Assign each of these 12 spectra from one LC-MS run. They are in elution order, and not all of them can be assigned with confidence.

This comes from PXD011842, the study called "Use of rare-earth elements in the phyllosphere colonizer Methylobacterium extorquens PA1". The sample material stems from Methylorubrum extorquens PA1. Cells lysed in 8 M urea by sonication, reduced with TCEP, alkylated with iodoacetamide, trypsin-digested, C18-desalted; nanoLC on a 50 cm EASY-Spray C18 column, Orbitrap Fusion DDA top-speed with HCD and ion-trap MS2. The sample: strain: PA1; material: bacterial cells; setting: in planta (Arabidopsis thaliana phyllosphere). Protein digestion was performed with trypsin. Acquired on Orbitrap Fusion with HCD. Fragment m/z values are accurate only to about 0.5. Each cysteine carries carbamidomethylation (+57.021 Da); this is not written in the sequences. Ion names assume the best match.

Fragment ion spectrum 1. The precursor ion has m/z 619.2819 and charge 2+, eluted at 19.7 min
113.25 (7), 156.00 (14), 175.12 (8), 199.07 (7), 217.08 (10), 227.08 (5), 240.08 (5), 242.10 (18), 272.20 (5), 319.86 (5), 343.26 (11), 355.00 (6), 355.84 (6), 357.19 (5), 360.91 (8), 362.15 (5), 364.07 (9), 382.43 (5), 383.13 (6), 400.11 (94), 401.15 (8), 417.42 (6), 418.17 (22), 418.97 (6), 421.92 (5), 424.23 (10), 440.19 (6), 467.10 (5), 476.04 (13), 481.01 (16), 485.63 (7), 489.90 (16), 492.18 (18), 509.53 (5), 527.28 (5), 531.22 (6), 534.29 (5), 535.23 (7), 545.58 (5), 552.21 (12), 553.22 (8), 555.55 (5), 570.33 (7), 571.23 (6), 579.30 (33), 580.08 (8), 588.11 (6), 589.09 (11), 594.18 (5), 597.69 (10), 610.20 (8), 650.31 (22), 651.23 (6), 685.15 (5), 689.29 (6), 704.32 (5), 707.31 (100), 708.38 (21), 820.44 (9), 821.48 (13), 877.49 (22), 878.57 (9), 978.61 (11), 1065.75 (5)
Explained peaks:
156.00 → y1
227.08 → y2
364.07 → y3
492.18 → y5
579.30 → y6
650.31 → y7
707.31 → y8
820.44 → y9
877.49 → y10
978.61 → y11
489.90 → y11^2
360.91 → b3
418.17 → b4
531.22 → b5
588.11 → b6
689.29 → y8-H2O
481.01 → y11-H2O^2
242.10 → b2-H2O
343.26 → b3-H2O
400.11 → b4-H2O
570.33 → b6-H2O
610.20 → p-H2O^2
401.15 → b4-H2O iso1
418.97 → b4 iso1
651.23 → y7 iso1
708.38 → y8 iso1
878.57 → y10 iso1
Interpretation: (+43.01)-SETGIGASGAHAH
Chance of being right: 0.90
Chemical formula: C49H76N18O20 | Explained intensity: 67%

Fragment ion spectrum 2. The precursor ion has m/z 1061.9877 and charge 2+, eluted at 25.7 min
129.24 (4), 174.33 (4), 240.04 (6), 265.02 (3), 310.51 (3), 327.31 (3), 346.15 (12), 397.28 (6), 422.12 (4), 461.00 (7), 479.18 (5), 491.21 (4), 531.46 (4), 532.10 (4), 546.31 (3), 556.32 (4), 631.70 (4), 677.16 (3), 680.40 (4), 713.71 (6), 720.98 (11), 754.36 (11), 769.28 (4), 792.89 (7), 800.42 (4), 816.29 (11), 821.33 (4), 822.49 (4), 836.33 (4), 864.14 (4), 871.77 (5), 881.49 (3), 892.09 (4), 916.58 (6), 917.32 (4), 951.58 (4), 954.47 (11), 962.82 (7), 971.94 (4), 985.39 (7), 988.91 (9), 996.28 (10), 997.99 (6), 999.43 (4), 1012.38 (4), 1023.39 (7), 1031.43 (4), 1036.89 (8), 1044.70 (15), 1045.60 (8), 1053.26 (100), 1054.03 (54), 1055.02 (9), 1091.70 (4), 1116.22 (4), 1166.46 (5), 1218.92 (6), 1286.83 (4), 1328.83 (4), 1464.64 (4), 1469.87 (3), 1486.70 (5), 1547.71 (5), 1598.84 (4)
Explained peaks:
461.00 → y4
816.29 → y15^2
997.99 → y18^2
677.16 → b6
1547.71 → b14
1486.70 → y14-NH3
346.15 → y3 or b3-NH3
988.91 → b18^2 or y18-H2O^2
1053.26 → p-H2O^2
Interpretation: QAYEQGVETARENAN(+0.98)DAQK
Chance of being right: 0.60
Lower-ranked matches: QAYEQGVETAREN(+0.98)ANDAQK (prob. 0.10); another sequence or form (prob. 0.30)

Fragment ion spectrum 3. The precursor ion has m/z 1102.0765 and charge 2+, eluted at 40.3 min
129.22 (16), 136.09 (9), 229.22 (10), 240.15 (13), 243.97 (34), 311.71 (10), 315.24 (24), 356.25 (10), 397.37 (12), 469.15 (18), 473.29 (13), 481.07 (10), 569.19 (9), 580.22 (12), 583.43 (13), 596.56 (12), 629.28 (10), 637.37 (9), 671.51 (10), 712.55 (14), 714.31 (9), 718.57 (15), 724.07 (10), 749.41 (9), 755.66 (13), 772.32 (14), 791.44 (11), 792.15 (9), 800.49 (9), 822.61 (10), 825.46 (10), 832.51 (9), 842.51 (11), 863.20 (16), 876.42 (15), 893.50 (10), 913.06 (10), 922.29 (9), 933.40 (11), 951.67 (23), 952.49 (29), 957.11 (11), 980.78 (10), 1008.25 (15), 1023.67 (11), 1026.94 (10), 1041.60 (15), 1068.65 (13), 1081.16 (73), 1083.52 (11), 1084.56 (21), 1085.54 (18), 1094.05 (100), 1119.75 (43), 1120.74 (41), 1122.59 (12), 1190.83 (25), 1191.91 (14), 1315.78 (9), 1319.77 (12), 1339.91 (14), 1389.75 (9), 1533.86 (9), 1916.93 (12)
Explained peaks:
243.97 → y2
315.24 → y3
473.29 → y5
712.55 → y8
951.67 → y11
1119.75 → y13
1190.83 → y14
1389.75 → y17
1533.86 → y19
1084.56 → b11
980.78 → b22^2
129.22 → y1-H2O
397.37 → b3-NH3
1094.05 → p-NH3^2
1085.54 → b11 iso1
1191.91 → y14 iso1
Interpretation: K(+43.01)LEQQGSAGAAPAPAAPAASAAPK
Chance of being right: 0.30
Lower-ranked matches: another sequence or form (prob. 0.70)

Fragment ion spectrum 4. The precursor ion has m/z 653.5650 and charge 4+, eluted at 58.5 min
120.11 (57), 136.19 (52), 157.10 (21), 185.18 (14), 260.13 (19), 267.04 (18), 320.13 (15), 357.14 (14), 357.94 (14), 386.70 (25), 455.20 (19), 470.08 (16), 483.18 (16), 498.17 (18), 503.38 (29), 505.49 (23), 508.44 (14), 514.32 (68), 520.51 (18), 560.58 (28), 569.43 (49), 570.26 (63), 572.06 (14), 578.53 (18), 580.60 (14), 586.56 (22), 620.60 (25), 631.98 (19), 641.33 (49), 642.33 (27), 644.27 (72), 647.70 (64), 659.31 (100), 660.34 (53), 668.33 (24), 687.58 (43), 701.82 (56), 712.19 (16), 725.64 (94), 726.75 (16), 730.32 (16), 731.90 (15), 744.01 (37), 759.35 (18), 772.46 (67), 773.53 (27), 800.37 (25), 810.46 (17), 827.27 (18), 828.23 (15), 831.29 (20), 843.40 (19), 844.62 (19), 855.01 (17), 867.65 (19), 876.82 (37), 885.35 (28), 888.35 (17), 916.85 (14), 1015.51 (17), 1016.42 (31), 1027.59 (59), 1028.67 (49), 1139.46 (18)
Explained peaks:
455.20 → y4
730.32 → y6
1027.59 → y9
514.32 → y9^2
578.53 → y10^2
644.27 → y11^2
725.64 → y12^2
885.35 → y15^2
659.31 → b6
772.46 → b7
386.70 → b7^2
843.40 → b8
1015.51 → b10
508.44 → b10^2
641.33 → b6-H2O
120.11 → imm F
136.19 → imm Y
642.33 → b6-H2O iso1
660.34 → b6 iso1
773.53 → b7 iso1
1028.67 → y9 iso1
Interpretation: (+43.01)-GTREGDLADGFYMQPTVFKGHNK
Chance of being right: 0.70
Lower-ranked matches: another sequence or form (prob. 0.30)

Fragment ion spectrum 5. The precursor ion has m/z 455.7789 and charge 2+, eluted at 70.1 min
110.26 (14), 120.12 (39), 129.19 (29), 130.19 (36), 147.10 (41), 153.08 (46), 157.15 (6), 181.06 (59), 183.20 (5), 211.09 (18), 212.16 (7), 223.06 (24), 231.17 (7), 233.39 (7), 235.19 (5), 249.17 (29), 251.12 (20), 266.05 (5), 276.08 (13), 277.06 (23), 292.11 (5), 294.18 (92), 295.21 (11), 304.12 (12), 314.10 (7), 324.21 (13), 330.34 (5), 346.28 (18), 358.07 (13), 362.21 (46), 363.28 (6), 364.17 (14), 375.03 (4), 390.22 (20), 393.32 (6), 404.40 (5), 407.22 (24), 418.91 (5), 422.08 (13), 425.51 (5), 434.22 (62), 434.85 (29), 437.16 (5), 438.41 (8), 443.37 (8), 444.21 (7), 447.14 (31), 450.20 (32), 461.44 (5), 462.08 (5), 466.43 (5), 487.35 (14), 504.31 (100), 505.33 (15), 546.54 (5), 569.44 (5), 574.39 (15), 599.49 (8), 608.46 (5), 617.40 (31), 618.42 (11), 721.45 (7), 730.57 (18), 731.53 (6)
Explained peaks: nothing assigned
Interpretation: unassigned

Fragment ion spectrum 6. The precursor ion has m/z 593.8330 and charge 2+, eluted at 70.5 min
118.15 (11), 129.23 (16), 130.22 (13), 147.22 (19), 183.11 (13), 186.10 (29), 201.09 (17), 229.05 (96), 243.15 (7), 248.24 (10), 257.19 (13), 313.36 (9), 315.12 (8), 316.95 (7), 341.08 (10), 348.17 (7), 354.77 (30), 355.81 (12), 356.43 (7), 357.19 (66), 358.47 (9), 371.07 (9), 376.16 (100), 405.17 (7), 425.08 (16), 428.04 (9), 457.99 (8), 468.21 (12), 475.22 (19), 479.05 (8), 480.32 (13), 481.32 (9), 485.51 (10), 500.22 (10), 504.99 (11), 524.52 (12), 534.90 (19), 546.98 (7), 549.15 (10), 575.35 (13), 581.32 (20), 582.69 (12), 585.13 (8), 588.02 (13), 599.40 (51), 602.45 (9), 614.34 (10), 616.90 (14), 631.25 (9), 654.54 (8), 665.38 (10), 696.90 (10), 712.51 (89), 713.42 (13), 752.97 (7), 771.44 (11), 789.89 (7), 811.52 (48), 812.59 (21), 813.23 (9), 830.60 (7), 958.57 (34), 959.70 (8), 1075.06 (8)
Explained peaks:
147.22 → y1
357.19 → y3
599.40 → y5
712.51 → y6
811.52 → y7
958.57 → y8
229.05 → b2
376.16 → b3
475.22 → b4
830.60 → b7
243.15 → y2-NH3
201.09 → a2
348.17 → a3
713.42 → y6 iso1
812.59 → y7 iso1
959.70 → y8 iso1
Interpretation: (+43.01)-GQFVLNQPIK
Chance of being right: 0.85
Lower-ranked matches: another sequence or form (prob. 0.15)
Chemical formula: C54H87N15O15 | Explained intensity: 53% | From protein: Large ribosomal subunit protein bL9 (rplI, A9W8G1) | Residues: 112-121

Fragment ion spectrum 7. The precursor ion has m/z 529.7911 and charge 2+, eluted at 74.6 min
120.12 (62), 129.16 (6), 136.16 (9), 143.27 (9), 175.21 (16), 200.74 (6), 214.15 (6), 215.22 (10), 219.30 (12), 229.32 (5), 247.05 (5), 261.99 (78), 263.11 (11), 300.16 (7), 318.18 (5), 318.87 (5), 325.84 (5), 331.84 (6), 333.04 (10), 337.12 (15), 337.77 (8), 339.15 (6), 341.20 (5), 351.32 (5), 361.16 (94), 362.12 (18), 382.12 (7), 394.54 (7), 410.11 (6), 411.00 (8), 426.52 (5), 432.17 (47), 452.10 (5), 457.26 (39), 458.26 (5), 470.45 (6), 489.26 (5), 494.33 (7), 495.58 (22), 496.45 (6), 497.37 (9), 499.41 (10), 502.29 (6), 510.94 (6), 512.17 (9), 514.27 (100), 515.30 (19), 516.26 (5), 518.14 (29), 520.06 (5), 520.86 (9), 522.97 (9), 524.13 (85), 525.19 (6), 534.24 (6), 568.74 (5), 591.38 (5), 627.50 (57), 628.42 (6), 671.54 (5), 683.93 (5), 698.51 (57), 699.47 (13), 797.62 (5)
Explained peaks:
175.21 → y1
457.26 → y4
514.27 → y5
627.50 → y6
698.51 → y7
261.99 → b2
361.16 → b3
432.17 → b4
333.04 → a3
520.86 → p-H2O^2
120.12 → imm F
362.12 → b3 iso1
458.26 → y4 iso1
515.30 → y5 iso1
628.42 → y6 iso1
Interpretation: (+43.01)-AFVALGPANR
Chance of being right: 0.85
Lower-ranked matches: another sequence or form (prob. 0.15)
Chemical formula: C47H75N15O13 | Explained intensity: 58%

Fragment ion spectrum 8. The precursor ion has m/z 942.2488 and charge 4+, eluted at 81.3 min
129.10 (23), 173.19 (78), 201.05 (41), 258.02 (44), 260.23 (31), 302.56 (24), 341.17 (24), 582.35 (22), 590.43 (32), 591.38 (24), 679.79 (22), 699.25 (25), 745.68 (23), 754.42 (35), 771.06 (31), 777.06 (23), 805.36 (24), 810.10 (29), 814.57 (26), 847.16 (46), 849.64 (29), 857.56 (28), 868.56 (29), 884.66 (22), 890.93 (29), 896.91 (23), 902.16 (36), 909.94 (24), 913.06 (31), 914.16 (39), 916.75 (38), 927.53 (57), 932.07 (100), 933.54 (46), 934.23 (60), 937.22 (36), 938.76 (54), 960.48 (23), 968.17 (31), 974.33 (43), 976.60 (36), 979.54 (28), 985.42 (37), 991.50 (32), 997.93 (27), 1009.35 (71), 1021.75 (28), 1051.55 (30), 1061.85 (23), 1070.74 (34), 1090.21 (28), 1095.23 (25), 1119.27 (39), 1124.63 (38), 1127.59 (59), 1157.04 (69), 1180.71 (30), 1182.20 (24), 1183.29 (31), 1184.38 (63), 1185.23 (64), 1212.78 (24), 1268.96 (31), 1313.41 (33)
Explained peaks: nothing assigned
Interpretation: unidentified

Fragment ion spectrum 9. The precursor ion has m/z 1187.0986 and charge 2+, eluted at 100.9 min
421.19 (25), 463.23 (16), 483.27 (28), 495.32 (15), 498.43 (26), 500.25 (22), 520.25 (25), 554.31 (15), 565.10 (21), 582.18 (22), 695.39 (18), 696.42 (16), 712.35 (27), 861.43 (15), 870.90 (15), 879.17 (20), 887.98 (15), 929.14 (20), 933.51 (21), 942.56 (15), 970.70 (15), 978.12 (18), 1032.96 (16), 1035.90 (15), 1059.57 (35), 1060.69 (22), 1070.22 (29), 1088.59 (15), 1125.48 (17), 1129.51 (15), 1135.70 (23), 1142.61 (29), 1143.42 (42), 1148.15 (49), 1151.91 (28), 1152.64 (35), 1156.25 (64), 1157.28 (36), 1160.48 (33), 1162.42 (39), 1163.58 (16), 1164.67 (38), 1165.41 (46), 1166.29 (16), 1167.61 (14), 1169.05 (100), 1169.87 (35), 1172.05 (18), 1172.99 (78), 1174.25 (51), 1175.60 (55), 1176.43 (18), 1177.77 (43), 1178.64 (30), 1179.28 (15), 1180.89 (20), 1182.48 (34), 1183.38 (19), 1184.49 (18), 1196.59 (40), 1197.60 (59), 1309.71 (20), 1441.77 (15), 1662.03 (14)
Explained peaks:
1059.57 → y10
1196.59 → y11
1309.71 → y12
421.19 → b4
520.25 → b5
861.43 → b8
1441.77 → b14
1177.77 → p-H2O^2
1060.69 → y10 iso1
Interpretation: AYADVLIDAMIHGASNEALLER picked at isotope +1
Chance of being right: 0.30
Lower-ranked matches: another sequence or form (prob. 0.70)

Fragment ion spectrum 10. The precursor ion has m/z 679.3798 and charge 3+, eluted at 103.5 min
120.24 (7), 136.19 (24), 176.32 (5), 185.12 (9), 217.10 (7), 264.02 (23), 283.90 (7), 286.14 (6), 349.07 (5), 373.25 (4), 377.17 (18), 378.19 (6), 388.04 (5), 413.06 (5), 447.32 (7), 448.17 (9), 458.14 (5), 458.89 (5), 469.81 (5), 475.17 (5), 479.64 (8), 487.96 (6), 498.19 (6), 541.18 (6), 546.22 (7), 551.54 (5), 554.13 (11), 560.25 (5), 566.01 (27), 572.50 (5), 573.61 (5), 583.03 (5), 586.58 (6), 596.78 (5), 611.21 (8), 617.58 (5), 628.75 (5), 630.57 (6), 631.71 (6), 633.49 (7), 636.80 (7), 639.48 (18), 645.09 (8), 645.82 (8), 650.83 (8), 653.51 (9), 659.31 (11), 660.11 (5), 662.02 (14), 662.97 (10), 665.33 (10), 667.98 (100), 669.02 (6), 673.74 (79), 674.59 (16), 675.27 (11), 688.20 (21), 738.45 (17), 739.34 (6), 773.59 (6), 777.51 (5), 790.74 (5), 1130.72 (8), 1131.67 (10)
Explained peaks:
1130.72 → y11
566.01 → y11^2
639.48 → y12^2
688.20 → y13^2
738.45 → y14^2
554.13 → y16^3
264.02 → b2
377.17 → b3
448.17 → b4
1131.67 → b11
349.07 → a3
673.74 → p-H2O^3
120.24 → imm F
136.19 → imm Y
378.19 → b3 iso1
Interpretation: (+43.01)-GYLAITPFPAGAEFGILKK
Chance of being right: 0.85
Lower-ranked matches: another sequence or form (prob. 0.15)
Chemical formula: C98H150N22O25 | Explained intensity: 40% | From protein: ABC transporter permease (BK022_09145, A0A1S1P1R1) | Residues: 290-308

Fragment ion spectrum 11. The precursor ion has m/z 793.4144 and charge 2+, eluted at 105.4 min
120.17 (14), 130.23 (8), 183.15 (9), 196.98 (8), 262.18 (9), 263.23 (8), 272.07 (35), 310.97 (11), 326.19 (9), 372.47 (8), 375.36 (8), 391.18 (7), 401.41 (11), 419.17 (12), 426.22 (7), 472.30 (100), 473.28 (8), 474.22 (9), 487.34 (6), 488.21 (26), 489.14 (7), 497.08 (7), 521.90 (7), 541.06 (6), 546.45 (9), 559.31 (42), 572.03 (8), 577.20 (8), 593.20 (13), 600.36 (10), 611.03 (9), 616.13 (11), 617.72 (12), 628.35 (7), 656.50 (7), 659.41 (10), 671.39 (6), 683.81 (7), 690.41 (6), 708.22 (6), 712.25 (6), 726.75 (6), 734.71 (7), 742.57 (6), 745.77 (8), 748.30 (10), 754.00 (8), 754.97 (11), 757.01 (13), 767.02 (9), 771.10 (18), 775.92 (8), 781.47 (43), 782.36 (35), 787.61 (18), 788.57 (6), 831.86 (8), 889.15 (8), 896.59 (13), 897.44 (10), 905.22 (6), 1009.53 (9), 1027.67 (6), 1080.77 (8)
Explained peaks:
262.18 → y2
472.30 → y4
896.59 → y8
1009.53 → y9
272.07 → b2
419.17 → b3
577.20 → b5
690.41 → b6
488.21 → b4-H2O
559.31 → b5-H2O
391.18 → a3
120.17 → imm F
473.28 → y4 iso1
Interpretation: (+43.01)-DLFSALNPNVPLDK
Chance of being right: 0.75
Lower-ranked matches: another sequence or form (prob. 0.25)

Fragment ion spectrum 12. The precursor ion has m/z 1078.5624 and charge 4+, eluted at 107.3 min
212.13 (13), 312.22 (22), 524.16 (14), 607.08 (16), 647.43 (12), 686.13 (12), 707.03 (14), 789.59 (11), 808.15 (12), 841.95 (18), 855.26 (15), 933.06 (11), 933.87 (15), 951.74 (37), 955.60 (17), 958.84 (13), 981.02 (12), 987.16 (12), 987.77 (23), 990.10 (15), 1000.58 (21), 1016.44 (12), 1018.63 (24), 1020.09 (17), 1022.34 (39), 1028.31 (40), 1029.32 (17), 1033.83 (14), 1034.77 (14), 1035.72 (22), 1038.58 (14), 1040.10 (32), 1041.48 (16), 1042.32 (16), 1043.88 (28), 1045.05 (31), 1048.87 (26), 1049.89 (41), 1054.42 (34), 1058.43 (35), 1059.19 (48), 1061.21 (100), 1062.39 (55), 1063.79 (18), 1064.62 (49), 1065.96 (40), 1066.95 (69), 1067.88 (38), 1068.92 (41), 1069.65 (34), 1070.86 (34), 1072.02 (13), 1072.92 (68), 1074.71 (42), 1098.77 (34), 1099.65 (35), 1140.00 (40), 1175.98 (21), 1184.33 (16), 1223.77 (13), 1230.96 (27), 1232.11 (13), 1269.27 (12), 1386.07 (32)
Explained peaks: nothing assigned
Interpretation: not identified